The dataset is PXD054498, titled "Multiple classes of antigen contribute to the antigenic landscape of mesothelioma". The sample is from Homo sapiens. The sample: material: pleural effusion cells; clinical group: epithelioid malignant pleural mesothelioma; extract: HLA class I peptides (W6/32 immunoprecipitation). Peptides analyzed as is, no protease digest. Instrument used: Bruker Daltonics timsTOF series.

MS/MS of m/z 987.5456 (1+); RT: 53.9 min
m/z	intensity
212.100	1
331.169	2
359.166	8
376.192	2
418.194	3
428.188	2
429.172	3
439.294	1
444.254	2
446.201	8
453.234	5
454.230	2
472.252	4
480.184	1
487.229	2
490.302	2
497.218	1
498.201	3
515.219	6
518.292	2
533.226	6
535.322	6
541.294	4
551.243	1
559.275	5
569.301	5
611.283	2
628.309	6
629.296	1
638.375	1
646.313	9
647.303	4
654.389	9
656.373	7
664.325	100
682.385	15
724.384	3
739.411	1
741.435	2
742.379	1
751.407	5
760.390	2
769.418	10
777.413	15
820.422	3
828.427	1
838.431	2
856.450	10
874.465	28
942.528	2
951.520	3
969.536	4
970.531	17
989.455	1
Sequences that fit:
  LPLPNFSSL (0.99)
PTMs: none
Molecular formula: C47H74N10O13
Calculated mass: 986.5437 Da
Source protein: Vimentin (VIM, P08670)
Location: 413-421
Protein's organism: Homo sapiens
Observed mass: 986.538 Da
Residues whose order the peaks leave open: P4-N5
Labelled peaks: 212.100 is PN internal, 359.166 is PNF internal, 446.201 is PNFS internal, 453.234 is y4, 454.230 is y4 iso1, 472.252 is LPNF internal, 518.292 is b5-NH3, 533.226 is PNFSS internal, 535.322 is b5, 569.301 is PLPNF internal, 646.313 is y6-H2O, 647.303 is y6-NH3, 654.389 is a6, 664.325 is y6, 682.385 is b6, 741.435 is a7, 751.407 is b7-H2O, 760.390 is y7-NH3, 769.418 is b7, 777.413 is y7, 838.431 is b8-H2O, 856.450 is b8, 874.465 is y8, 969.536 is parent-H2O, 970.531 is parent-NH3